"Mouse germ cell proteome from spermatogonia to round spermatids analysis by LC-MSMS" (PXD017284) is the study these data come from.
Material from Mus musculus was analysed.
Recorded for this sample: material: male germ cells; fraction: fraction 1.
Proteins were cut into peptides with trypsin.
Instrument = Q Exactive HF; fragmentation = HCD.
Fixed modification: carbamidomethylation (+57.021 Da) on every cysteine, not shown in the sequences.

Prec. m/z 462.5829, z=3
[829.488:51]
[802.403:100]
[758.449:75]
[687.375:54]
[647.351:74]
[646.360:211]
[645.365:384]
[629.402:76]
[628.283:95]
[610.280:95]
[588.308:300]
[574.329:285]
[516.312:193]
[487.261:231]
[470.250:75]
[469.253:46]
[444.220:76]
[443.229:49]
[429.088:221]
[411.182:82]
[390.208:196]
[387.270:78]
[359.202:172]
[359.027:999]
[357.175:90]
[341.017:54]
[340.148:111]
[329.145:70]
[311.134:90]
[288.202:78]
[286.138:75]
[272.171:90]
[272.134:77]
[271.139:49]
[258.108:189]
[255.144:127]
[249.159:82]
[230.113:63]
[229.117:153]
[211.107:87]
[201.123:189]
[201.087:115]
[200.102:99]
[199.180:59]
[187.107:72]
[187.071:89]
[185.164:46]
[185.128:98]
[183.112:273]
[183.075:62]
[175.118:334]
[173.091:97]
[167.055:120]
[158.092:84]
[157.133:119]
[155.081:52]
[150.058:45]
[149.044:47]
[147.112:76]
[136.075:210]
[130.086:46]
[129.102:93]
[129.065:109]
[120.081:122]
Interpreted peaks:
175.118 y1+
390.208 y3+
574.329 y5+
645.365 y6+
758.449 y7+
829.488 y8+
229.117 b2+
158.092 y1-NH3+
272.134 y2-NH3+
444.220 y4-NH3+
211.107 b2-H2O+
340.148 b3-H2O+
411.182 b4-H2O+
610.280 b6-H2O+
201.123 a2+
271.139 int. AQA
311.134 int. EAQ-H2O
329.145 int. EAQ
Proposed peptides:
  EVEAQALALATNR (99%)
PTMs: none
Chemical formula: C58H100N18O21
Theoretical neutral mass: 1384.7310 Da
Bonds covered: 7 of 12
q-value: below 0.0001
Taxon: Mus musculus
Precursor neutral mass: 1384.727 Da
Order taken from the database: E1-V2, E3-Q5, L9-A10, T11-N12